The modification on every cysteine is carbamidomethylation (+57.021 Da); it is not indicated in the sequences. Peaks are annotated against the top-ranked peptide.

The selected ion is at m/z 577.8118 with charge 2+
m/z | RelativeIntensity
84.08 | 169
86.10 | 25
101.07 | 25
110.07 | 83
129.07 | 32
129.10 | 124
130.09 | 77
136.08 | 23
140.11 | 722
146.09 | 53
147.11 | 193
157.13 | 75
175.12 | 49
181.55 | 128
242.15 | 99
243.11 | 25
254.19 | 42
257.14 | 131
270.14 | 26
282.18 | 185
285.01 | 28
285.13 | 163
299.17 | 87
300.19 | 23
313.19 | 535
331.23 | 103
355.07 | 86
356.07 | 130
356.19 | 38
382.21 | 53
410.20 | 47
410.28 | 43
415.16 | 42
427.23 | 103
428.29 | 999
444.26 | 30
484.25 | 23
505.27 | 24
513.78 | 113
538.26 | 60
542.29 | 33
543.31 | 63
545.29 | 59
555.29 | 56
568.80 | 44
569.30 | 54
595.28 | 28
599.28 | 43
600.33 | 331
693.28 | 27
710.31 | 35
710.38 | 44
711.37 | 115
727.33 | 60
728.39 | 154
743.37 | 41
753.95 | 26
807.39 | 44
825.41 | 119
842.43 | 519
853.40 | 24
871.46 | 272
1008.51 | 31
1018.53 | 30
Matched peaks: 147.11 y1 +K, 331.23 y2 +K(prop), 428.29 y3 +P, 543.31 y4 +D, 600.33 y5 +G, 728.39 y6 +Q, 842.43 y7 +N, 513.78 y8++ +K(prop), 542.29 y9++ +G, 129.07 b2 +AG, 313.19 b3 +K(prop), 427.23 b4 +N, 555.29 b5 +Q, 727.33 b7 +GD, 1008.51 b9 +PK(prop), 129.10 y1-H2O, 130.09 y1-NH3, 410.28 y3-H2O, 710.38 y6-H2O, 711.37 y6-NH3, 825.41 y7-NH3, 505.27 y8-NH3++, 410.20 b4-NH3, 538.26 b5-NH3, 595.28 b6-NH3, 710.31 b7-NH3, 101.07 a2, 568.80 precursor-H2O++, 569.30 precursor-NH3++, 242.15 GK(prop) internal, 243.11 NQ internal, 254.19 PK(prop)-CO internal, 282.18 PK(prop) internal, 299.17 K(prop)N internal, 356.19 GK(prop)N internal, 415.16 NQGD internal, 484.25 GK(prop)NQ internal, 84.08 K-NH3 immonium
Sequence: AGK(prop)NQGDPK(prop)K (90%)
Modified residues: propionylation on K3 and propionylation on K9
Monoisotopic mass: 1153.6091 Da
Mass error: -0.1 ppm
Intensity explained: 67%
Bond coverage: 9 of 9
Protein match: Nucleolin (NCL, P19338)
Residues: 7-16
Precursor neutral mass: 1153.609 Da
Order not shown by the fragments: none

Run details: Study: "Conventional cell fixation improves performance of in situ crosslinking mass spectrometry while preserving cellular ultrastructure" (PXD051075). Organisms in this study: Escherichia coli and Homo sapiens. Sample conditions: strain: A549; material: cells; treatment: 4% formaldehyde fixation; dose: 1 mM labeling reagent; time: 30 min labeling; medium: Ham's F-12K with 10% FBS. Cleaved with trypsin. The instrument in this experiment was Orbitrap Eclipse; ions were fragmented by HCD.